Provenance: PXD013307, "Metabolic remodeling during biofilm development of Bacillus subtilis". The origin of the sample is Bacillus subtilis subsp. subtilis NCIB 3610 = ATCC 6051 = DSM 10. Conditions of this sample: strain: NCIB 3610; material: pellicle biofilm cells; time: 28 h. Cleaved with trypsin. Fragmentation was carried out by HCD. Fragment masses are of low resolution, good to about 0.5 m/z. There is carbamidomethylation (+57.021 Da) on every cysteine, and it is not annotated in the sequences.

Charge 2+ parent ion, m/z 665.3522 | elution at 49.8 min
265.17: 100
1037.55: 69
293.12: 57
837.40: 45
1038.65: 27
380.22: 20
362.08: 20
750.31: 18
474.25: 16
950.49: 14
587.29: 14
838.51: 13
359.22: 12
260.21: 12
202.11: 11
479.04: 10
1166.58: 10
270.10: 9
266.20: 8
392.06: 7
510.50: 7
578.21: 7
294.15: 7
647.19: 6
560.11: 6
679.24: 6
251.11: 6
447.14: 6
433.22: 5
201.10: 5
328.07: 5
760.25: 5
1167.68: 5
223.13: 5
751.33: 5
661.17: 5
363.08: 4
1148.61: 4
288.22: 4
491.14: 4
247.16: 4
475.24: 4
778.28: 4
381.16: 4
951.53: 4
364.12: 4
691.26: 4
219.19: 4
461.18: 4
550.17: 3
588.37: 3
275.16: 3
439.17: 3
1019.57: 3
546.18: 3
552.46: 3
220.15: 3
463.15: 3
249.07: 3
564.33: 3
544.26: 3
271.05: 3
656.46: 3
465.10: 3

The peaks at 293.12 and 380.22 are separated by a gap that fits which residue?
A difference of 87.10 is observed; it matches serine (S), residue mass 87.03.

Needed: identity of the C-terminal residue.
Lysine, K.

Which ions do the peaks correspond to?
260.21 [y2]; 265.17 [a2]; 275.16 [b2-H2O]; 293.12 [b2]; 359.22 [y3]; 362.08 [b3-H2O]; 380.22 [b3]; 381.16 [b3 isotope]; 465.10 [a4]; 474.25 [y4]; 587.29 [y5]; 588.37 [y5 isotope]; 750.31 [y6]; 751.33 [y6 isotope]; 837.40 [y7]; 838.51 [y7 isotope]; 950.49 [y8]; 951.53 [y8 isotope]; 1019.57 [y9-H2O]; 1037.55 [y9]; 1038.65 [y9 isotope]; 1148.61 [y10-H2O]; 1166.58 [y10]; 1167.68 [y10 isotope]

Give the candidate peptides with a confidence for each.
YESLSYLDVLK
Confidence: 99%

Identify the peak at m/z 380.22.
At m/z 380.22 the ion is b3, which denotes the first 3 residues (YES), charge 1+.

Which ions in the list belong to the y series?
y2, y3, y4, y5, y6, y7, y8, y9 and y10.